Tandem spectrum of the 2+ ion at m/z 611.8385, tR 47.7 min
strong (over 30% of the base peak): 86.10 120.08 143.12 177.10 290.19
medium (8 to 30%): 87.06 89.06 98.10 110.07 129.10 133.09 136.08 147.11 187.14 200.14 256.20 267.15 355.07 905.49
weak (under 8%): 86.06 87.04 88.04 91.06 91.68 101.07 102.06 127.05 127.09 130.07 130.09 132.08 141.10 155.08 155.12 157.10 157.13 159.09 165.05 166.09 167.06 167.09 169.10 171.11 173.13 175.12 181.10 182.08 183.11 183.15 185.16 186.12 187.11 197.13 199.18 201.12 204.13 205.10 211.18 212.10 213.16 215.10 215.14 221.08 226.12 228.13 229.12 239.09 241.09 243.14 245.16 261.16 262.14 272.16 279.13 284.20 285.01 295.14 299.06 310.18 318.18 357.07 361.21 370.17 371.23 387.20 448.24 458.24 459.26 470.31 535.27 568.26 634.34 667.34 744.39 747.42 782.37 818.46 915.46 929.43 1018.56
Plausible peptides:
#1 [Carbamidomethyl]-FLSAIVSSVDK: 75%
Annotation:
imm L/I	86.10
imm D	88.04
imm F	120.08
y1-H2O	129.10
y1-NH3	130.09
y1	147.11
internal VS-H2O	169.10
internal LS-CO	173.13
a1	177.10
internal LS-H2O	183.11
internal IV-CO	185.16
internal VS	187.11
internal LS	201.12
b1	205.10
internal IV	213.16
internal VD	215.10
y2	262.14
internal LSA	272.16
internal AIV	284.20
a2	290.19
b2	318.18
y3	361.21
internal SAIV	371.23
b3-H2O	387.20
y4	448.24
b4-H2O	458.24
y5	535.27
y6	634.34
y7	747.42
y8	818.46
y9	905.49

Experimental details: Recorded for this sample: material: lung. Protease: trypsin. Fragmentation method: HCD.